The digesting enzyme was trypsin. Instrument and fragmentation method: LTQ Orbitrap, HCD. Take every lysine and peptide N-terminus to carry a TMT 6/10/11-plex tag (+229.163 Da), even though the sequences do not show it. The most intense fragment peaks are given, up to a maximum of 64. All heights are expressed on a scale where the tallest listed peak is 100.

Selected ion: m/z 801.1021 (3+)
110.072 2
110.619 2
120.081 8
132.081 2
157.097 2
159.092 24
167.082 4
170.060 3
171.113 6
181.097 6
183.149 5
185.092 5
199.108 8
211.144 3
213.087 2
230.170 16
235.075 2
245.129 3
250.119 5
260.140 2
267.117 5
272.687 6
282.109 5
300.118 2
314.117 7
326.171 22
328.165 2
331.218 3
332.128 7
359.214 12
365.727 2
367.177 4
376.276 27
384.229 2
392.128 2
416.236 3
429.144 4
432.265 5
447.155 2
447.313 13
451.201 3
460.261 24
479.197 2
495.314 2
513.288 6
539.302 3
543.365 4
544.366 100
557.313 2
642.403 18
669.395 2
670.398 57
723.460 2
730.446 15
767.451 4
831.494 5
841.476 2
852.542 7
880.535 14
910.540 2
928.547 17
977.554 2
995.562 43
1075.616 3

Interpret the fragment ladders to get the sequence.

Neutral mass 2400.284 Da (precursor m/z 801.1021, 3+).

y ladder, starting at 19.018 for water plus a proton, read from the C-terminus:
y1 376.276: +357.258 = K(+229.16)
y2 447.313: +71.037 = A
y3 544.366: +97.053 = P
y4 730.446: +186.080 = W
y5 831.494: +101.048 = T
y6 928.547: +97.053 = P
y7 1075.616: +147.069 = F
From the last y ion to the whole peptide (MH+): 1325.68 = an unresolved gap

b series read N-terminus first; origin at a proton (1.007):
b1 359.214: +358.207 = E with the terminal +229.16
b2 460.261: +101.047 = T
b3 557.313: +97.052 = P
b4 670.398: +113.085 = L/I
b5 767.451: +97.053 = P
b6 880.535: +113.084 = L/I
b7 995.562: +115.027 = D

Given the precursor mass, the b ion at 995.562 and the y ion at 1075.616 break bonds that are 331.12 apart: an unresolved gap

What the steps support is ETPLPLD{331.12}FPTWPAK; they leave the rest open. Each L may be isoleucine.

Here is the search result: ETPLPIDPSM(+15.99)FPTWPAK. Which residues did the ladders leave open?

Gap 331.12 -> PSM(+15.99) (331.120)
Calculated mass 2400.281 Da; observed 2400.284 Da.

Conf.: 0.99
Identified fragments:
y1: 376.276
y2: 447.313
y3: 544.366
y3(2+): 272.687
y4: 730.446
y4(2+): 365.727
y5: 831.494
y6: 928.547
y7: 1075.616
b1: 359.214
b2: 460.261
b3: 557.313
b4: 670.398
b5: 767.451
b6: 880.535
b7: 995.562
y6-H2O: 910.540
b3-H2O: 539.302
b7-H2O: 977.554
a1: 331.218
a2: 432.265
a4: 642.403
a6: 852.542
int PS-CO: 157.097
int PS-H2O: 167.082
int TP-CO: 171.113
int TP-H2O: 181.097
int PL-CO: 183.149
int PS: 185.092
int TP: 199.108
int PL: 211.144
int DP: 213.087
int SM(+15.99): 235.075
int FP: 245.129
int DPS-H2O: 282.109
int DPS: 300.118
int PSM(+15.99)-H2O: 314.117
int PID: 326.171
int PSM(+15.99): 332.128
int DPSM(+15.99): 447.155
int PSM(+15.99)F: 479.197
F immonium: 120.081
W immonium: 159.092
intact tag: 230.170